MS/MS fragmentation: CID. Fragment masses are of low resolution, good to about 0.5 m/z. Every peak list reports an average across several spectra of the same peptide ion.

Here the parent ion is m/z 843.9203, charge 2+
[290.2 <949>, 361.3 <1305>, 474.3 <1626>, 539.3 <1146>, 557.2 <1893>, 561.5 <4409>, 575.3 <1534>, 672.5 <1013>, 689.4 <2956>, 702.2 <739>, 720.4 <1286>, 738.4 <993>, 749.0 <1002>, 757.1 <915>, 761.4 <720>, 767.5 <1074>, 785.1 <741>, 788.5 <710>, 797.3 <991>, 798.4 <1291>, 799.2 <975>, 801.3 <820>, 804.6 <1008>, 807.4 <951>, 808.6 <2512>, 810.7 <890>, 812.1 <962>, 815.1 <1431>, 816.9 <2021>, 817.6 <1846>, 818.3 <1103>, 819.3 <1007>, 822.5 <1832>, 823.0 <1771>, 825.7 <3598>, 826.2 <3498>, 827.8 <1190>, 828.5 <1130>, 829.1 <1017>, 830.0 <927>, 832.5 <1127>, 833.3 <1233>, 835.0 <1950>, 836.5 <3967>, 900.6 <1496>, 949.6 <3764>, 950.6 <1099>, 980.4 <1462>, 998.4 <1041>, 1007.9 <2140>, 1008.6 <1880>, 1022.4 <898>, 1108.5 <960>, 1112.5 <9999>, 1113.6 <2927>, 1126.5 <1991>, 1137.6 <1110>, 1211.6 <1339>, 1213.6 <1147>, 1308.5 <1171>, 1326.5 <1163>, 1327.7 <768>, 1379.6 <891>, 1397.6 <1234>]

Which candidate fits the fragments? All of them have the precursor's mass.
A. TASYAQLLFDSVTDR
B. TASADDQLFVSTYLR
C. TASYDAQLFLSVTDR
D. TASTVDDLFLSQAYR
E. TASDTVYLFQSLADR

The answer is TASDTVYLFQSLADR, option E. The matched b and y ions number 2 for A, 6 for B, 5 for C, 6 for D and 17 for E.

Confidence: 99%
Explained peaks: 290.2 (y2), 361.3 (y3), 474.3 (y4), 561.5 (y5), 689.4 (y6), 836.5 (y7), 949.6 (y8), 1112.5 (y9), 1211.6 (y10), 575.3 (b6), 738.4 (b7), 998.4 (b9), 1126.5 (b10), 1213.6 (b11), 1326.5 (b12), 1397.6 (b13), 557.2 (b6-H2O), 720.4 (b7-H2O), 833.3 (b8-H2O), 980.4 (b9-H2O), 1108.5 (b10-H2O), 1379.6 (b13-H2O), 835.0 (precursor-H2O^2), 950.6 (y8+i), 1113.6 (y9+i), 1327.7 (b12+i)